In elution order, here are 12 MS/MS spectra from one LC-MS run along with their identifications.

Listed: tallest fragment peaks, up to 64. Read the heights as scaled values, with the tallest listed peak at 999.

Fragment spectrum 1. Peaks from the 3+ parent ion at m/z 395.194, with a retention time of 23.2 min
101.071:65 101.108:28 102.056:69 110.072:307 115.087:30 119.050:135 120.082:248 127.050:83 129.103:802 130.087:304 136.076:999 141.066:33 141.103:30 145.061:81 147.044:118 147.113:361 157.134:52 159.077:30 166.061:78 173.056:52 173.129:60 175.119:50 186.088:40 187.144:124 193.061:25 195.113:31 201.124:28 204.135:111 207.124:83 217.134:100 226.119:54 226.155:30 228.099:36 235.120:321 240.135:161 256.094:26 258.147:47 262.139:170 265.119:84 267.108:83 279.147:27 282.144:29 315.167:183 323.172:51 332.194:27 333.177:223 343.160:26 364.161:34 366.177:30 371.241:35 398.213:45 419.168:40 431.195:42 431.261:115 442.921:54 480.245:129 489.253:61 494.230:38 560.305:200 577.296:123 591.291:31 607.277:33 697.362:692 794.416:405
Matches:
1. YEKGEPFADK | near certain, 99%
Modifications: none
Interpreted peaks:
- immonium Y, 136.08
- y1-H2O, 129.10
- y1, 147.11
- y1-NH3, 130.09
- immonium F, 120.08
- y3, 333.18
- y3-H2O, 315.17
- y2, 262.14
- y4, 480.25
- y5, 577.30
- a2, 265.12
- immonium E, 102.06
- GEPF internal, 431.20
- b5, 607.28
- immonium K, 101.11
Another precursor seems to contribute: DGTIPHEVQGK (3+, m/z 394.20): b2 173.06, y2 204.14, y3 332.19, y4 431.26, y5 560.31, y6 697.36, y7 794.42

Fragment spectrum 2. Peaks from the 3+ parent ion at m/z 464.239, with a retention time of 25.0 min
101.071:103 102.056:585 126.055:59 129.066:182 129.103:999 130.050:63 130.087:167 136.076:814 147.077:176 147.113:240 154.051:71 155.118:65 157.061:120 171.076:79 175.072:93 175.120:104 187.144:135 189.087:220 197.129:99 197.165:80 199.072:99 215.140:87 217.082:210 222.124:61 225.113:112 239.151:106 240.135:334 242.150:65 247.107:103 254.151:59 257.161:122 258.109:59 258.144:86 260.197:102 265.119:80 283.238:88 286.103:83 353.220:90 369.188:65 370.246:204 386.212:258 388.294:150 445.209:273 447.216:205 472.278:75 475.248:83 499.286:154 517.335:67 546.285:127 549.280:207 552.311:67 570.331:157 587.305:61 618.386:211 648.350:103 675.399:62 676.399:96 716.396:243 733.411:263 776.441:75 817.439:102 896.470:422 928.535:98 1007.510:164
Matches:
1. LDEQEKVYPNR | near certain, 99%
Modifications: none
Interpreted peaks:
- immonium Y, 136.08
- immonium E, 102.06
- y3, 386.21
- y4, 549.28
- y1, 175.12
- immonium Q, 101.07
- y5, 648.35
- y6, 776.44
- y3-NH3, 369.19
Another precursor seems to contribute: KQIEASSSEYDTEKLK (4+, m/z 464.74): y1 147.11, b2 257.16, y2 260.20, b3 370.25, y3 388.29, b4 499.29, y4 517.34, y5 618.39, y6 733.41, y7 896.47

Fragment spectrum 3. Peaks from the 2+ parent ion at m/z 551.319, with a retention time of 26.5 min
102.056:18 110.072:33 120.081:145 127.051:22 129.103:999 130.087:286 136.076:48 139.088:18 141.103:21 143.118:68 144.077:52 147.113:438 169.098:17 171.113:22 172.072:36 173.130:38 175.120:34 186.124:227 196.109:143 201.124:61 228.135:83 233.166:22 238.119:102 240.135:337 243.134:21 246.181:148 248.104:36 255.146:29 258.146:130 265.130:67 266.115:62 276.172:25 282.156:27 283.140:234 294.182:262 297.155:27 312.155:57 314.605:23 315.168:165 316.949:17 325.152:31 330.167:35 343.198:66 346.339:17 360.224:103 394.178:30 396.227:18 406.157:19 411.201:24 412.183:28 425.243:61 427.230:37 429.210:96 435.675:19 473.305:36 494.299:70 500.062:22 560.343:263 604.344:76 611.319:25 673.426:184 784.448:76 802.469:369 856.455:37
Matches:
1. NGKELSLNVK | near certain, 99%
Modifications: none
Interpreted peaks:
- y1-H2O, 129.10
- y1, 147.11
- y7, 802.47
- KE-H2O internal, 240.14
- y1-NH3, 130.09
- y5, 560.34
- b3-NH3, 283.14
- GK internal, 186.12
- y6, 673.43
- b6(2+), 315.17
- y2, 246.18
- KE internal, 258.15
- y3, 360.22
- b4, 429.21
- LN internal, 228.14
- y9(2+), 494.30
- y3-NH3, 343.20
- LS internal, 201.12
- ELS-H2O internal, 312.16
- a2, 144.08
- LS-CO internal, 173.13
- b8, 856.46
- b2, 172.07
- y4, 473.31
- ELS internal, 330.17
- b4-NH3, 412.18
- b3-H2O, 282.16
- b6-H2O, 611.32
- b4-H2O, 411.20
- EL internal, 243.13
- immonium E, 102.06

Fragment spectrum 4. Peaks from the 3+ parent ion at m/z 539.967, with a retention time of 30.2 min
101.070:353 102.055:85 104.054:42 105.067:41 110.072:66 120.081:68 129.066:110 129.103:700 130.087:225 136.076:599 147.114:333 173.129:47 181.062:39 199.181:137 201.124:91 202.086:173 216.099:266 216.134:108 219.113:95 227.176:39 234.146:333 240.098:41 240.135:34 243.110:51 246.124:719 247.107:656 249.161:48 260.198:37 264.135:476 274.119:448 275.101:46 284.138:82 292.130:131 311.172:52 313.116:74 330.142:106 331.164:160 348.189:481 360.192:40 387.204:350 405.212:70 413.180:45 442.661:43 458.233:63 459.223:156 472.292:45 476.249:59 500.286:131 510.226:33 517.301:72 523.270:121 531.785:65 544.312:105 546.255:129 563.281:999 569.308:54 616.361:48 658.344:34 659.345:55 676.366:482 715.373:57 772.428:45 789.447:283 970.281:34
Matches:
1. KSGTGLAQGTTVEQLK | very likely, 90%
Modifications: none
Interpreted peaks:
- y1-H2O, 129.10
- immonium Q, 101.07
- y1, 147.11
- y1-NH3, 130.09
- b2, 216.13
- b6, 544.31
- immonium E, 102.06
- y4, 517.30
- y2, 260.20
Another precursor seems to contribute: QYLLSQNSK (2+, m/z 540.79): y2 234.15, b2 292.13, y3 348.19, b3 405.21, y4 476.25, y5 563.28, y6 676.37, y7 789.45

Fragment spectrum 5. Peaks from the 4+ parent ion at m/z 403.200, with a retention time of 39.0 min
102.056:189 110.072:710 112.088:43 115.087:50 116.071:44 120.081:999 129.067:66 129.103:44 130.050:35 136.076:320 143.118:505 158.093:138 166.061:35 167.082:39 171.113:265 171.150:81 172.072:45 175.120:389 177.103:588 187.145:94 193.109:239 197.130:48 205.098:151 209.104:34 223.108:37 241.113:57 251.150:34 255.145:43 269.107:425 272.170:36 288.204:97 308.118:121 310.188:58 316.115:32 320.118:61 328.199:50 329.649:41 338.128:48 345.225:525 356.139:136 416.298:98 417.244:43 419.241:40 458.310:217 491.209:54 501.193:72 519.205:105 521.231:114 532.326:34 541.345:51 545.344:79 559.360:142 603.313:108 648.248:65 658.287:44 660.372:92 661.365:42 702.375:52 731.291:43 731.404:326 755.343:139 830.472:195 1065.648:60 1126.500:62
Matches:
1. EQILHAYPHC(+57.02)WR | very likely, 90%
Modifications: carbamidomethylation on C10
Interpreted peaks:
- immonium H, 110.07
- y1, 175.12
- immonium Y, 136.08
- a1, 102.06
- y5, 755.34
- y1-NH3, 158.09
- y3, 521.23
- y8, 1126.50
- y4, 658.29
- immonium R-NH3, 112.09
- y4(2+), 329.65
Another precursor seems to contribute: HMSYETLGLR (3+, m/z 402.87): b2 269.11, y2 288.20, y3 345.23, b3 356.14, y4 458.31, b4 519.21, y5 559.36, b5 648.25

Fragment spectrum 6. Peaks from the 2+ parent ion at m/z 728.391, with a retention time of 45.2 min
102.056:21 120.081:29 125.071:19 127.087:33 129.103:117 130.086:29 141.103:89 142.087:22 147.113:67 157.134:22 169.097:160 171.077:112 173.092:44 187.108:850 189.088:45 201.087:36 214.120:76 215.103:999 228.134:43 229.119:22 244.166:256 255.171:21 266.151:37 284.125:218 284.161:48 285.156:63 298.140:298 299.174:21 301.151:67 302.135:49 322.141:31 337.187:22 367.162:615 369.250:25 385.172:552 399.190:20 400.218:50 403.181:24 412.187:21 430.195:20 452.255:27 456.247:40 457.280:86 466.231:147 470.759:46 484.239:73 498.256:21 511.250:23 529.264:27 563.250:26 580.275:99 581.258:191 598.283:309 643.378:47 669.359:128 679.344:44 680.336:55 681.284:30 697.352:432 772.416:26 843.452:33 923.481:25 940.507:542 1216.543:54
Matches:
1. DVSTIPAESVNVPK | near certain, 99%
Modifications: none
Interpreted peaks:
- b2, 215.10
- a2, 187.11
- b4-H2O, 385.17
- y9, 940.51
- PAESVN internal, 598.28
- PAE internal, 298.14
- y2, 244.17
- b3-H2O, 284.13
- PA internal, 169.10
- y1-H2O, 129.10
- ST-H2O internal, 171.08
- PA-CO internal, 141.10
- y4, 457.28
- VN internal, 214.12
- PAESV internal, 484.24
- SVN internal, 301.15
- y1, 147.11
- SVNV internal, 400.22
- b3, 302.14
- y6, 643.38
- y9(2+), 470.76
- ST internal, 189.09
- AE-CO internal, 173.09
- AE internal, 201.09
- y8, 843.45
- y1-NH3, 130.09
- y7, 772.42
- y9-NH3, 923.48
- b4, 403.18
- b5-H2O, 498.26
- immonium E, 102.06
- ESVN internal, 430.20

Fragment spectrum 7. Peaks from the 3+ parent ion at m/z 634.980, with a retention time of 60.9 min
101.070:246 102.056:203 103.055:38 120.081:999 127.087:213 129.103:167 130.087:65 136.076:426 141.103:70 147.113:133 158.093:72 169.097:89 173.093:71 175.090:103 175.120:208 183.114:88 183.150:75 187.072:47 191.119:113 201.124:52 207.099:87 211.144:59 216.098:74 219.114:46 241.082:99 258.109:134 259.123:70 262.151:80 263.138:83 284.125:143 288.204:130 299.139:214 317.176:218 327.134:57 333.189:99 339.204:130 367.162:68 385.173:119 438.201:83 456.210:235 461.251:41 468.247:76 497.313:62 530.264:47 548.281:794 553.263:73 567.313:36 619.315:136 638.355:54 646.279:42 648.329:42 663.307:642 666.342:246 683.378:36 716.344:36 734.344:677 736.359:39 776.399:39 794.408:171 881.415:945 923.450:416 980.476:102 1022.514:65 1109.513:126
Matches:
1. APADTPLQEVFADSQASR | near certain, 99%
Modifications: none
Interpreted peaks:
- immonium F, 120.08
- y8, 881.42
- y5, 548.28
- y7, 734.34
- y6, 663.31
- b9, 923.45
- immonium Q, 101.07
- b7, 666.34
- b5, 456.21
- y1, 175.12
- immonium E, 102.06
- b8, 794.41
- PAD internal, 284.13
- QE internal, 258.11
- PLQ internal, 339.20
- PADT internal, 385.17
- FA-CO internal, 191.12
- y9, 980.48
- y3, 333.19
- b2, 169.10
- b5-H2O, 438.20
- y2, 262.15
- PLQE internal, 468.25
- PL-CO internal, 183.15
- SQ internal, 216.10
- b6, 553.26
- y1-NH3, 158.09
- a2, 141.10
- b10, 1022.51
- PL internal, 211.14
- a7, 638.36
- AD internal, 187.07
- y5-H2O, 530.26
- FA internal, 219.11
- y6-NH3, 646.28
- y4, 461.25
- b8-H2O, 776.40
- PLQEV internal, 567.31

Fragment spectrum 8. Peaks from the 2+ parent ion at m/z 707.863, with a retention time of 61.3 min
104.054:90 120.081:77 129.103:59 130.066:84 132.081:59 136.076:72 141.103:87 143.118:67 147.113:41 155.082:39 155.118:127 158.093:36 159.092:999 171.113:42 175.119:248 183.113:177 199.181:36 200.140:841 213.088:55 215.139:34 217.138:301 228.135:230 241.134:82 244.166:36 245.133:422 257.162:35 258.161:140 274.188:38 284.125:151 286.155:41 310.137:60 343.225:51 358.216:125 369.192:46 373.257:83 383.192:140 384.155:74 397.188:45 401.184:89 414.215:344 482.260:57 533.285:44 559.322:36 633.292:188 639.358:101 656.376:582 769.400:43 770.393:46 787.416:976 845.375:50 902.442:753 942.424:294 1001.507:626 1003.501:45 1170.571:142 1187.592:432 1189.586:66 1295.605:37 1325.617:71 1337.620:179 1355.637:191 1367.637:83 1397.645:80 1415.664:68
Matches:
1. NLWVDMPGEVVR | near certain, 99%
Modifications: none
Interpreted peaks:
- immonium W, 159.09
- y7, 787.42
- a2, 200.14
- y8, 902.44
- y9, 1001.51
- y6, 656.38
- y10, 1187.59
- b3, 414.22
- y1, 175.12
- b2, 228.14
- PGE internal, 284.13
- y10-NH3, 1170.57
- PGEV internal, 383.19
- WV-CO internal, 258.16
- immonium M, 104.05
- WVD internal, 401.18
- y3, 373.26
- PGEVV internal, 482.26
- y7-NH3, 770.39
- b3-NH3, 397.19
- y7-H2O, 769.40
- WV internal, 286.16
- PG internal, 155.08
- y2, 274.19
- y1-NH3, 158.09
- y5, 559.32
- y2-NH3, 257.16

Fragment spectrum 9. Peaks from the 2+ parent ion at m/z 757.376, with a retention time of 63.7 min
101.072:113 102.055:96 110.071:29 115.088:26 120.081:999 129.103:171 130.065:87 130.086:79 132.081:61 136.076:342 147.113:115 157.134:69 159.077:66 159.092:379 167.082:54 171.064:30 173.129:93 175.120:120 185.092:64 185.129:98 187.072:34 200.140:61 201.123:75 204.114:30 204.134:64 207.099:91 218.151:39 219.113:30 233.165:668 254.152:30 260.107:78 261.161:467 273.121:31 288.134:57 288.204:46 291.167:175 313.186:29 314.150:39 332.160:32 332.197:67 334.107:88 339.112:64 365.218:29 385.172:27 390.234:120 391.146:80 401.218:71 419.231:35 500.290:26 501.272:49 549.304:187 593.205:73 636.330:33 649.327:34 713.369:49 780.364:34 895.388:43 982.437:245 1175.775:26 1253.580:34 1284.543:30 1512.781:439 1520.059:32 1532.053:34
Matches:
1. LFASISDMMQVSGK | near certain, 99%
Modifications: none
Interpreted peaks:
- immonium F, 120.08
- a2, 233.17
- b2, 261.16
- y9, 982.44
- y3, 291.17
- y1-H2O, 129.10
- y4, 390.23
- y1, 147.11
- immonium Q, 101.07
- SI-CO internal, 173.13
- SDM internal, 334.11
- MMQ internal, 391.15
- y1-NH3, 130.09
- MQ internal, 260.11
- SI internal, 201.12
- b4-H2O, 401.22
- b3, 332.20
- AS internal, 159.08
- y2, 204.13
- y5-NH3, 501.27
- y8, 895.39
- b4, 419.23
- y12, 1253.58
- y6, 649.33
- y7, 780.36
- FA internal, 219.11
- y5-H2O, 500.29

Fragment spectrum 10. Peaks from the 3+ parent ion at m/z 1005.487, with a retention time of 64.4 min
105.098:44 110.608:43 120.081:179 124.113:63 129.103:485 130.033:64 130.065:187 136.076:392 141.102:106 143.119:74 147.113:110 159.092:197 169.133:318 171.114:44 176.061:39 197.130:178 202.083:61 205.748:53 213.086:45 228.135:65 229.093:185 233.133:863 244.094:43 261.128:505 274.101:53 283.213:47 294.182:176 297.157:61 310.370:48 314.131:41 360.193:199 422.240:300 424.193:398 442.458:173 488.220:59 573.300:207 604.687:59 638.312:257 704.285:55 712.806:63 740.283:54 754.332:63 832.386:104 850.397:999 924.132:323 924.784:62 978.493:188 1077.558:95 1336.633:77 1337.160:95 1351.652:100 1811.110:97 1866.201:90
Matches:
1. M(+15.99)LYGLGDGLNNWSINSADVKPDTDGAFK | very likely, 90%
Modifications: oxidation on M1
Interpreted peaks:
- y8, 850.40
- a2, 233.13
- b2, 261.13
- y1-H2O, 129.10
- b3, 424.19
- immonium Y, 136.08
- y4, 422.24
- y6, 638.31
- b3-CH4SO, 360.19
- immonium W, 159.09
- y9, 978.49
- NN internal, 229.09
- immonium F, 120.08
- b2-CH4SO, 197.13
- y2, 294.18
- y1, 147.11
- y8-H2O, 832.39
- y10, 1077.56
- GL-CO internal, 143.12
- LN internal, 228.14
- NS internal, 202.08
- PD internal, 213.09
- GL internal, 171.11
- DGA internal, 244.09

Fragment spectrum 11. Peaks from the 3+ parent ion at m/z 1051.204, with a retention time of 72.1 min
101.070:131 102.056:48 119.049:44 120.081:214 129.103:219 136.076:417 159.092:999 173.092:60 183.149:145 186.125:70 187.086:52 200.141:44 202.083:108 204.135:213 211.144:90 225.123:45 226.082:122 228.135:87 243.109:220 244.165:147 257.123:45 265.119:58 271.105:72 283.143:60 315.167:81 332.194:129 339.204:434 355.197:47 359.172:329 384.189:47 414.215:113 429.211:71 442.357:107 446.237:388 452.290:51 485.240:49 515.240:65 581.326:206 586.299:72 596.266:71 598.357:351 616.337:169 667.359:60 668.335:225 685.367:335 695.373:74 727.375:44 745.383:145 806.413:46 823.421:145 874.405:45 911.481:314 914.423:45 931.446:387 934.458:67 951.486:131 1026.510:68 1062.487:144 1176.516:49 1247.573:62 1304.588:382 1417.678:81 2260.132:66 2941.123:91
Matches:
1. TAWLNVPLQLENQQVIGANMGEEGINQGK | near certain, 99%
Modifications: none
Interpreted peaks:
- immonium W, 159.09
- PLQ internal, 339.20
- y4, 446.24
- y9, 931.45
- y13, 1304.59
- b6, 685.37
- b3, 359.17
- b6-NH3, 668.34
- NQ internal, 243.11
- y1-H2O, 129.10
- y2, 204.14
- PLQLE internal, 581.33
- y6, 616.34
- PL-CO internal, 183.15
- y7, 745.38
- y10, 1062.49
- immonium Q, 101.07
- y3, 332.19
- WLN internal, 414.22
- PL internal, 211.14
- LN internal, 228.14
- y3-NH3, 315.17
- y14, 1417.68
- PLQLEN internal, 695.37
- b5, 586.30
- y4-NH3, 429.21
- y2-H2O, 186.13
- b21-H2O, 2260.13
- y12, 1247.57
- b2, 173.09
- b6-H2O, 667.36
- PLQL internal, 452.29
- y11, 1176.52
- immonium E, 102.06
- QQ internal, 257.12
- y9-NH3, 914.42
- y7-H2O, 727.38
- LN-CO internal, 200.14

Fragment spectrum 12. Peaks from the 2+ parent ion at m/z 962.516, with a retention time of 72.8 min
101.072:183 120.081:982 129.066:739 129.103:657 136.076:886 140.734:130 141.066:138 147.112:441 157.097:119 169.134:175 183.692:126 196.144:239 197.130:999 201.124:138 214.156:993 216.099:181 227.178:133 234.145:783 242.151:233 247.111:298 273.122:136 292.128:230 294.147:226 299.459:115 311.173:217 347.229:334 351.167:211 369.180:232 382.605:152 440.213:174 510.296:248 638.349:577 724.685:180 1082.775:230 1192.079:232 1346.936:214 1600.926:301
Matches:
1. QISGAGGQLDFVLGAYLSK | very likely, 90%
Modifications: none
Interpreted peaks:
- a2, 214.16
- immonium F, 120.08
- immonium Y, 136.08
- y2, 234.15
- GA internal, 129.07
- y1-H2O, 129.10
- y6, 638.35
- y1, 147.11
- y3, 347.23
- y4, 510.30
- b2, 242.15
- b4-NH3, 369.18
- GAY internal, 292.13
- b3-H2O, 311.17
- a1, 101.07
- SGA internal, 216.10
- b5-NH3, 440.21
- IS internal, 201.12

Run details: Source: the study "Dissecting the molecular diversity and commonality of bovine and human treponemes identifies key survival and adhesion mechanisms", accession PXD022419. Experimental condition: material: cell pellet. The enzyme used for digestion was trypsin. Instrument = Q Exactive.